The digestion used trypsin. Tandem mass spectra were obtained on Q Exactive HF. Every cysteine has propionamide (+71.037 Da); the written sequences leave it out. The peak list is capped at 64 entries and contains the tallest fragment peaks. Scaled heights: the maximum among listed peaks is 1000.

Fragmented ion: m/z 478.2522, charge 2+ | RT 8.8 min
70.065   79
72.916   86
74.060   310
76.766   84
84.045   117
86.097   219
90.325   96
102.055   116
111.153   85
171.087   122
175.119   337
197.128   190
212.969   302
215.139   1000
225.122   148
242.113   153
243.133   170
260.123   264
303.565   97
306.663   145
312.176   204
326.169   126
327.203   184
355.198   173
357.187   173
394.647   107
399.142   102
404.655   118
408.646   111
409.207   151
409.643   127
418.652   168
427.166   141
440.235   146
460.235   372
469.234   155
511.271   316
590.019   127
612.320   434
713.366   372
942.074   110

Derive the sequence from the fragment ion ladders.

A precursor at m/z 478.2522 with charge 2+ means a neutral mass of 954.490 Da.

The y ions, taken from the C-terminus, build up from water plus a proton (19.018):
y1 175.119: +156.101 = R
y2 312.176: +137.057 = H
y3 440.235: +128.059 = Q
y4 511.271: +71.036 = A
y5 612.320: +101.049 = T
y6 713.366: +101.046 = T
MH+ minus the last y ion: 242.13 = maybe E + L/I, or K + N; order not shown

The steps fix <242.13>TTAQHR, where a mass stands for residues that they leave open.

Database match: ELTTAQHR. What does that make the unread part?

Gap 242.13 -> EL (242.127)
The peptide's calculated mass is 954.488 Da.

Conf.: confident
Peaks accounted for: {"imm T": 74.060, "imm E-18": 84.045, "imm L/I": 86.097, "a(1)": 102.055, "y(1)": 175.119, "a(2)": 215.139, "b(2)-18": 225.122, "b(2)": 243.133, "y(5)^2+": 306.663, "y(2)": 312.176, "b(3)-18": 326.169, "y(6)^2+": 357.187, "y(3)": 440.235, "y(4)": 511.271, "y(5)": 612.320, "y(6)": 713.366}